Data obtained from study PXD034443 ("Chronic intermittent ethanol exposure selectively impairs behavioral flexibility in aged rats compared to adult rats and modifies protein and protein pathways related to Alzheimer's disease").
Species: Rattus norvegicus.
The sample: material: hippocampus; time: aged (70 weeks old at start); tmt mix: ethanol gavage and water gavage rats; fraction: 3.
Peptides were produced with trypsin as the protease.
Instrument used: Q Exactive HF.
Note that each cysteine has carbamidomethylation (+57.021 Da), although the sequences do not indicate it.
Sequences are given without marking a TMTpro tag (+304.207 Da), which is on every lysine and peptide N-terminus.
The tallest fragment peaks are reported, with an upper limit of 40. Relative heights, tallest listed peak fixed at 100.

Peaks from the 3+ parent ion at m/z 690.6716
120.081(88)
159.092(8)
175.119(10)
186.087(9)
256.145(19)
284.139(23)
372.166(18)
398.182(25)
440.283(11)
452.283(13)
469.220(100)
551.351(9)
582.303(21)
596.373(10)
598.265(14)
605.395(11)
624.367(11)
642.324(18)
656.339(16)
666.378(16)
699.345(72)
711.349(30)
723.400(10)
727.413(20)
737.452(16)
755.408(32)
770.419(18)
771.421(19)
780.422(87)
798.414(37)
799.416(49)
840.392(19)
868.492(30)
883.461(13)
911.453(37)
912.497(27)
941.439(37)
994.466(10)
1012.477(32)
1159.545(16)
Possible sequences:
1. FVDGGMFATELEYMR (confident)
Calculated monoisotopic mass: 2068.9923 Da; Backbone bonds with an ion: 13 of 14; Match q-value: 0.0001; Protein match: Phosphoinositide 3-kinase regulatory subunit 4 (Pik3r4, P0C0R5); Species: Rattus norvegicus; Measured neutral mass: 2068.993 Da
Peaks accounted for:
m/z 175.12: y1
m/z 469.22: y3
m/z 598.27: y4
m/z 711.35: y5
m/z 840.39: y6
m/z 941.44: y7
m/z 1012.48: y8
m/z 1159.55: y9
m/z 452.28: b1
m/z 551.35: b2
m/z 666.38: b3
m/z 723.40: b4
m/z 780.42: b5
m/z 911.45: b6
m/z 994.47: y8-H2O
m/z 883.46: a6
m/z 120.08: immonium F